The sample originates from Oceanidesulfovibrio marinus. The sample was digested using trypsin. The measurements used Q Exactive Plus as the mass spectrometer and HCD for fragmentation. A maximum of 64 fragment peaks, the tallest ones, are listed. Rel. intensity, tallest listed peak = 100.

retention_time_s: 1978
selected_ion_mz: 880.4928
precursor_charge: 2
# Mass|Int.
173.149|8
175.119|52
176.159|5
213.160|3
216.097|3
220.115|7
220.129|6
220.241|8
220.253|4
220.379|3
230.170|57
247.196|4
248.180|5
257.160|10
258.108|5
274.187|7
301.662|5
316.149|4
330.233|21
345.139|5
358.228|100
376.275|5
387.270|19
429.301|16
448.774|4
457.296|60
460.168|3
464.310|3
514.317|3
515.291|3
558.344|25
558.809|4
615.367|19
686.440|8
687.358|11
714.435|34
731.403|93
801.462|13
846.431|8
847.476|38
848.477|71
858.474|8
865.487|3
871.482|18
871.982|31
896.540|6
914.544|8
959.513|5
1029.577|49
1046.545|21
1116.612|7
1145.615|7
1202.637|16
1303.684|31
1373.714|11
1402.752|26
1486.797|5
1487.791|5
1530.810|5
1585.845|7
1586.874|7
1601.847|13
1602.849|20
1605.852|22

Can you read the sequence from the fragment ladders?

The precursor's neutral mass is 1758.971 Da, given m/z 880.4928 and charge 2+.

y ladder from the C-terminus, baseline water + proton = 19.018:
y1 175.119: +156.101 = R
y2 274.187: +99.068 = V
y3 387.270: +113.083 = L/I
y? 731.403: +344.133 = a stretch that the mass alone does not identify
y? 846.431: +115.028 = D
y? 959.513: +113.082 = L/I
y? 1046.545: +87.032 = S
y? 1145.615: +99.070 = V
y? 1202.637: +57.022 = G
y? 1303.684: +101.047 = T
y? 1402.752: +99.068 = V
MH+ - last y ion: 357.23 = Q with the terminal +229.16

Here is the b series, read from the N-terminus and starting from a proton (1.007):
b1 358.228: +357.221 = Q with the terminal +229.16
b2 457.296: +99.068 = V
b3 558.344: +101.048 = T
b4 615.367: +57.023 = G
b5 714.435: +99.068 = V
b6 801.462: +87.027 = S
b7 914.544: +113.082 = L/I
b8 1029.577: +115.033 = D
b9 1116.612: +87.035 = S
b11 1373.714: +257.102 = a mass that would fit A + W, or C(+57.02) + P, or E + Q
b12 1486.797: +113.083 = L/I
Last b ion to MH+ minus water: 255.17 = a mass that would fit R + V

Result: [TMT6plex]-QVTGVSLDS[257.102 Da]LVR, incomplete where a mass is shown. I and L are not distinguished.

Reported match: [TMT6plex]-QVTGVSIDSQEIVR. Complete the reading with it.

257.102: QE, 257.101 by calculation
Total: 1758.968 Da calculated, 1758.971 Da from the precursor.

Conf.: high
What each peak is: y1 (175.119); internal IV (213.160); internal SQ (216.097); tag ion (230.170); y2-NH3 (257.160); internal QE (258.108); y2 (274.187); internal SID (316.149); a1 (330.233); internal SQE (345.139); b1 (358.228); y3 (387.270); a2 (429.301); b2 (457.296); internal DSQE (460.168); b3 (558.344); b4 (615.367); a5 (686.440); b5 (714.435); y6 (731.403); b6 (801.462); y7 (846.431); precursor-H2O²⁺ (871.482); precursor-NH3²⁺ (871.982); b7-H2O (896.540); b7 (914.544); y8 (959.513); b8 (1029.577); y9 (1046.545); b9 (1116.612); y10 (1145.615); y11 (1202.637); y12 (1303.684); b11 (1373.714); y13 (1402.752); b12 (1486.797); b12+i (1487.791)